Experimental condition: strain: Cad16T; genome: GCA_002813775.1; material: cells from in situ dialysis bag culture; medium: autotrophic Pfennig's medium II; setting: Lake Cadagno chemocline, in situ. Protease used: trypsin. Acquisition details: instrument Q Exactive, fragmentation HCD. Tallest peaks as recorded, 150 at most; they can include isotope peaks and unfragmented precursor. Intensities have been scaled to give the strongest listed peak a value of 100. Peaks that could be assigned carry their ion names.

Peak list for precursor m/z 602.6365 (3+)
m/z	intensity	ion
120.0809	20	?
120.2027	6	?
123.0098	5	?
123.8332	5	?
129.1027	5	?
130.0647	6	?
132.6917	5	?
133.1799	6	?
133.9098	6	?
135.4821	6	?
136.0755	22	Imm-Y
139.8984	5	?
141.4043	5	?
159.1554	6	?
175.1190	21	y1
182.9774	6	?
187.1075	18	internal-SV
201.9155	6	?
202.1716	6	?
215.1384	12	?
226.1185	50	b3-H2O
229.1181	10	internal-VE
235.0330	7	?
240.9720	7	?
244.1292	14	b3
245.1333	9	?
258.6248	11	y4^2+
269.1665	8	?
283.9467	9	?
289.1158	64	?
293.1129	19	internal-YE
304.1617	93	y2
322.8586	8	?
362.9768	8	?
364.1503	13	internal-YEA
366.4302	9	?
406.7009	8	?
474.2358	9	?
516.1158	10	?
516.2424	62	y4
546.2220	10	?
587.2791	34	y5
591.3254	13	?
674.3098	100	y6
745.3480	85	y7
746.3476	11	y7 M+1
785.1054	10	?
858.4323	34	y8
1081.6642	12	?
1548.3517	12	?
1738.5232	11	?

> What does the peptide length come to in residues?
17 amino acid residues.

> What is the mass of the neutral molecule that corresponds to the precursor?
That works out to 1804.888 Da: (m/z − 1.00728) × 3.

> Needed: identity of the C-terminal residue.
Arginine (R).

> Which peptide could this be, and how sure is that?
GSVVELYEALASAPDER
Assignment confidence: 99%

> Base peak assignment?
m/z 674.3098 is identified as y6, representing the last 6 residues (SAPDER), charge 1+.

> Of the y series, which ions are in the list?
y1, y2, y4, y5, y6, y7 and y8.